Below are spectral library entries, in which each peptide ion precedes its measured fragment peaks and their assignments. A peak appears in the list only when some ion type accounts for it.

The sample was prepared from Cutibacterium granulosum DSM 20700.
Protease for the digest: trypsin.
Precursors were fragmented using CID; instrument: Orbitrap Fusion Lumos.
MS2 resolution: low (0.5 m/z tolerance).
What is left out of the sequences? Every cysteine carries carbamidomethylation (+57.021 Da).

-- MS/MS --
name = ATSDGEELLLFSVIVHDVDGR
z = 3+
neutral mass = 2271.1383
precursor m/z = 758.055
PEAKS
> 1100.7 46 = y(20)(2+),
> 1050.8 100 = y(19)(2+),
> 1021.3 23 = b(19)(2+),
> 949.8 31 = y(17)(2+),
> 898.3 13 = b(9)-H2O,
> 856.8 48 = y(15)(2+) or b(16)(2+),
> 792.1 15 = y(14)(2+),
> 735.5 30 = y(13)(2+),
> 679.3 20 = y(12)(2+),
> 622.4 22 = y(11)(2+),
> 561.3 14 = y(5) or b(6),
> 375.1 15 = b(4)
How sure: 99%

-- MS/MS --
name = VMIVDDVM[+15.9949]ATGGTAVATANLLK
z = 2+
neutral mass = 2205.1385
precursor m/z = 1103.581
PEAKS
> 1765.0 26 = y(18) 13C,
> 1763.9 30 = y(18),
> 1476.8 28 = b(15),
> 1435.9 38 = y(15) 13C,
> 1434.9 38 = y(15),
> 1377.7 27 = b(14),
> 1287.8 37 = y(14),
> 1217.7 41 = y(13) 13C,
> 1216.7 45 = y(13),
> 1116.7 59 = y(12) 13C,
> 1115.7 68 = y(12),
> 1073.4 30 = b(10)-H2O,
> 990.5 25 = b(9),
> 901.6 30 = y(9) 13C,
> 900.6 44 = y(9),
> 829.5 47 = y(8),
> 731.6 31 = y(7) 13C,
> 730.5 100 = y(7),
> 659.5 26 = y(6),
> 558.4 44 = y(5) or b(5),
> 487.4 30 = y(4)
How sure: 95%
Other contenders: VM[+15.9949]IVDDVMATGGTAVATANLLK [5%]

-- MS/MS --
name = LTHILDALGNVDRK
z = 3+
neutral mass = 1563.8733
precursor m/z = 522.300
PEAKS
> 878.6 6 = b(8) 13C,
> 877.5 8 = b(8),
> 765.5 7 = b(7) 13C,
> 764.5 18 = b(7),
> 726.6 14 = y(13)(2+),
> 694.4 5 = b(6) 13C,
> 693.4 14 = b(6),
> 689.4 8 = y(6) 13C,
> 688.4 25 = y(6),
> 676.1 69 = y(12)(2+),
> 672.3 5 = y(6)-NH3 13C,
> 671.4 12 = y(6)-NH3,
> 607.6 50 = y(11)(2+),
> 517.4 8 = y(4),
> 516.5 45 = parent-H2O(3+),
> 494.5 8 = y(9)(2+),
> 485.0 17 = y(13)(3+),
> 465.3 13 = b(4),
> 451.1 100 = y(12)(3+),
> 437.0 32 = y(8)(2+),
> 418.3 17 = y(3),
> 352.2 16 = b(3),
> 344.9 14 = y(6)(2+),
> 334.2 8 = b(3)-H2O,
> 316.3 8 = y(5)(2+),
> 303.2 31 = y(2),
> 215.1 10 = b(2),
> 187.1 8 = a(2)
How sure: 99%